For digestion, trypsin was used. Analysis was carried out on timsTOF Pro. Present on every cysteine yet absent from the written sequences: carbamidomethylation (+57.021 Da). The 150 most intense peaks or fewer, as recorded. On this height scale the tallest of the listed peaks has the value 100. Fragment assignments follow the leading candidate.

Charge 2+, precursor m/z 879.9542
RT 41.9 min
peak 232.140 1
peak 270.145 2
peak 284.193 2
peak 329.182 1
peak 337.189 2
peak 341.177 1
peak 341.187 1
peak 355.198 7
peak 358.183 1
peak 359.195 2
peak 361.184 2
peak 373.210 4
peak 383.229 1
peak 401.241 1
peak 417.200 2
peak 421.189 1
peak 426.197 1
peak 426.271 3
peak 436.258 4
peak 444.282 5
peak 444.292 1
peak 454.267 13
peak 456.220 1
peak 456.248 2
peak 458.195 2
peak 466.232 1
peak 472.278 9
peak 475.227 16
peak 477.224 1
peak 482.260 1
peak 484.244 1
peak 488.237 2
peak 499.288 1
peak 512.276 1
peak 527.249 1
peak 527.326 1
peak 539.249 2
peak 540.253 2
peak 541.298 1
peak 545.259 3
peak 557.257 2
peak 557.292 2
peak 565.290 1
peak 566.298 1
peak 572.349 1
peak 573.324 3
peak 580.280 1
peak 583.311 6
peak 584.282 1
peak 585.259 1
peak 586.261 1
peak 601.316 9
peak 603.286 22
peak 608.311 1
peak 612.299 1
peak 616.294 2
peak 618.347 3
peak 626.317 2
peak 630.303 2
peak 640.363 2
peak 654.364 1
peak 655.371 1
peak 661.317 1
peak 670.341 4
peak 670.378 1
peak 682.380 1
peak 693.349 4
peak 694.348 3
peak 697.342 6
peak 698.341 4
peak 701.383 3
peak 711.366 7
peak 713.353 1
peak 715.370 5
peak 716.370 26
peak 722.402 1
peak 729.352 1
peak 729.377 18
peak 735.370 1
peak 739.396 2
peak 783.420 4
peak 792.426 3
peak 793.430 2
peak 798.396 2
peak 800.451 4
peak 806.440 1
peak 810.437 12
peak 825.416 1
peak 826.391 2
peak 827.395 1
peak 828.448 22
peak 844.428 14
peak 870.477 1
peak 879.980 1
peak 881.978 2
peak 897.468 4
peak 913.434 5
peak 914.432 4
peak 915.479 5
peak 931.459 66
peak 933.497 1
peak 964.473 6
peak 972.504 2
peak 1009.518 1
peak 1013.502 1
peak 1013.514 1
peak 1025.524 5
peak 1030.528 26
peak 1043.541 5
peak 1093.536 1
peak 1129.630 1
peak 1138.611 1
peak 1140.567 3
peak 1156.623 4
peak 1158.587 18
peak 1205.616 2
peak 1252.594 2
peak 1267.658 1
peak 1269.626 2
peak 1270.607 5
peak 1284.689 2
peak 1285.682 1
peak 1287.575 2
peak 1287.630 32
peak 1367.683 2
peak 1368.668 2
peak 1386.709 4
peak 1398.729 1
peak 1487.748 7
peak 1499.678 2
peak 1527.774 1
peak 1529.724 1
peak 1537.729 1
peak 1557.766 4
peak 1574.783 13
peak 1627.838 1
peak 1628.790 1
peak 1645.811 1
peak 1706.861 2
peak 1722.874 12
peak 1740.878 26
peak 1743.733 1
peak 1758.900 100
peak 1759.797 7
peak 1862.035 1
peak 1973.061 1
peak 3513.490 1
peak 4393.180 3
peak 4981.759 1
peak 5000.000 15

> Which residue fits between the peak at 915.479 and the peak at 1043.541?
The spacing comes out at 128.062. That corresponds to glutamine (Q), residue mass 128.059.

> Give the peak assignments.
232.140 (y2), 361.184 (y3), 475.227 (y4), 603.286 (y5), 716.370 (y6), 844.428 (y7), 931.459 (y8), 466.232 (y8 2+), 1030.528 (y9), 1158.587 (y10), 1287.630 (y11), 1386.709 (y12), 1487.748 (y13), 1574.783 (y14), 1645.811 (y15), 373.210 (b4), 472.278 (b5), 601.316 (b6), 729.377 (b7), 828.448 (b8), 915.479 (b9), 1043.541 (b10), 1156.623 (b11), 1284.689 (b12), 1398.729 (b13), 1527.774 (b14), 458.195 (y4-NH3), 1013.502 (y9-NH3), 1269.626 (y11-H2O), 1270.607 (y11-NH3), 735.370 (y13-H2O 2+), 1557.766 (y14-NH3), 1628.790 (y15-NH3), 355.198 (b4-H2O), 454.267 (b5-H2O), 583.311 (b6-H2O), 711.366 (b7-H2O), 810.437 (b8-H2O), 897.468 (b9-H2O), 1025.524 (b10-H2O), 1138.611 (b11-H2O), 1267.658 (b12-NH3), 444.282 (a5), 573.324 (a6), 701.383 (a7), 800.451 (a8), 1758.900 (precursor), 329.182 (internal SQL), 359.195 (internal ASTV), 417.200 (internal STVE), 456.248 (internal VEQV), 1285.682 (b12 isotope)

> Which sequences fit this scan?
1. LASTVEQVSQLQNEGR (near certain)